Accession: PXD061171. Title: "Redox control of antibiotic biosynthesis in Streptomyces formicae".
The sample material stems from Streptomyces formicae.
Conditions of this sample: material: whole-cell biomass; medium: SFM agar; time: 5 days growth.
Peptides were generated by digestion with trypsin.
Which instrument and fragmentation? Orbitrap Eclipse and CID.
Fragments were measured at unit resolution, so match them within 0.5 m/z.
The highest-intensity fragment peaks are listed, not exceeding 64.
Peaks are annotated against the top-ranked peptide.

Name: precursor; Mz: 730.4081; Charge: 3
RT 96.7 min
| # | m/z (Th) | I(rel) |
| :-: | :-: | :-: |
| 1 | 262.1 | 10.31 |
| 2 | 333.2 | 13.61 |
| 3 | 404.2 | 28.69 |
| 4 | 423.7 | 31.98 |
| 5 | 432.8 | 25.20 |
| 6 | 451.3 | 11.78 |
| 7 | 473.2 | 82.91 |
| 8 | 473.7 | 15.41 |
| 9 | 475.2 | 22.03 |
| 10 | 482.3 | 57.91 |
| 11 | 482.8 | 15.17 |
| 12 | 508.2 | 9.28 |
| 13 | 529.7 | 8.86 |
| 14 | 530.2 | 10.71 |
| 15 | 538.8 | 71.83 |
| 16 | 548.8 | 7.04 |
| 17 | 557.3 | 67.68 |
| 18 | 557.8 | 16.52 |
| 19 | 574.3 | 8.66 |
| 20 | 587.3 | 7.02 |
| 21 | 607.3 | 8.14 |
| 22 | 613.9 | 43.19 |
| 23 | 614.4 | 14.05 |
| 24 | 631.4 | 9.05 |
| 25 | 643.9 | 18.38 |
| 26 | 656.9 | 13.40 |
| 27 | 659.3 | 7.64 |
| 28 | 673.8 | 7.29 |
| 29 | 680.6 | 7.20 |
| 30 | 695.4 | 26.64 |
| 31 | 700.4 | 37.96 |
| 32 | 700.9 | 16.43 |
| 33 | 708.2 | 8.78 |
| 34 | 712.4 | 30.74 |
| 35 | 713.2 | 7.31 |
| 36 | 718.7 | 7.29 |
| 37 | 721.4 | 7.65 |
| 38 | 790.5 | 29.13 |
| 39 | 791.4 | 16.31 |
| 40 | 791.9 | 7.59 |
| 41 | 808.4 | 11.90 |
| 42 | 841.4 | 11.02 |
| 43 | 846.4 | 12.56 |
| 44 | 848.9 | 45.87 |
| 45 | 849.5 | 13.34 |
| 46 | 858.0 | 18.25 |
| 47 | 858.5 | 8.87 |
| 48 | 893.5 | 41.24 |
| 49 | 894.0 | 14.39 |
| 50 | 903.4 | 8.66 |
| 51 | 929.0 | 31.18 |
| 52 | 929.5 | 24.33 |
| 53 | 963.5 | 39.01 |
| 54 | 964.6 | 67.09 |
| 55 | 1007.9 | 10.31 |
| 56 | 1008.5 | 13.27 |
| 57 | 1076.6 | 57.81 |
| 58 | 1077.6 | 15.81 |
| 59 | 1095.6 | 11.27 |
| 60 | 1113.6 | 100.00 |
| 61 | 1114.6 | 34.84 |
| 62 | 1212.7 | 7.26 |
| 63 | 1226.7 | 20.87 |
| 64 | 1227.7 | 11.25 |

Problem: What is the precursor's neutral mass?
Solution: Mass (neutral) 2188.202 Da, computed as (m/z − 1.00728) × 3.

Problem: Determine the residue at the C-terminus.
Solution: Arginine (R).

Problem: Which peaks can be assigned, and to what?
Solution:
| m/z | ion |
|---|---|
| 262.1 | y2 +SR |
| 333.2 | y3 +A |
| 404.2 | y4 +A |
| 475.2 | y5 +A |
| 574.3 | y6 +V |
| 790.5 | y8 +DT |
| 903.4 | y9 +L |
| 1113.6 | y11 +PL |
| 557.3 | y11(2+) |
| 1226.7 | y12 +L |
| 613.9 | y12(2+) |
| 963.5 | b7 |
| 482.3 | b7(2+) |
| 1076.6 | b8 +L |
| 538.8 | b8(2+) |
| 587.3 | b9(2+) +P |
| 643.9 | b10(2+) +L |
| 700.4 | b11(2+) +L |
| 808.4 | b13(2+) +DT |
| 858.0 | b14(2+) +V |
| 893.5 | b15(2+) +A |
| 929.0 | b16(2+) +A |
| 964.6 | b17(2+) +A |
| 1095.6 | y11-H2O |
| 846.4 | b6-H2O |
| 848.9 | b14-H2O(2+) |
| 791.4 | y8 iso1 |
| 1077.6 | b8 iso1 |
| 1114.6 | y11 iso1 |
| 1227.7 | y12 iso1 |

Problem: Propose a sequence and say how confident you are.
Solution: [TMTpro]-SGAENTVLPLLDTVAAASR
Match probability: 0.99
Runners-up: none found

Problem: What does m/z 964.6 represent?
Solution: Ion: b17(2+). m/z: 964.6. Corresponds to the first 17 residues (SGAENTVLPLLDTVAAA), charge 2+.

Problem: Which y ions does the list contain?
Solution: y2, y3, y4, y5, y6, y8, y9, y11 and y12.

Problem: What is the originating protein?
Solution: ABM domain-containing protein (KY5_0502, A0A291Q1B8), residues 13 to 31.

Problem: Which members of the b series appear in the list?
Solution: b7, b8, b9, b10, b11, b13, b14, b15, b16 and b17.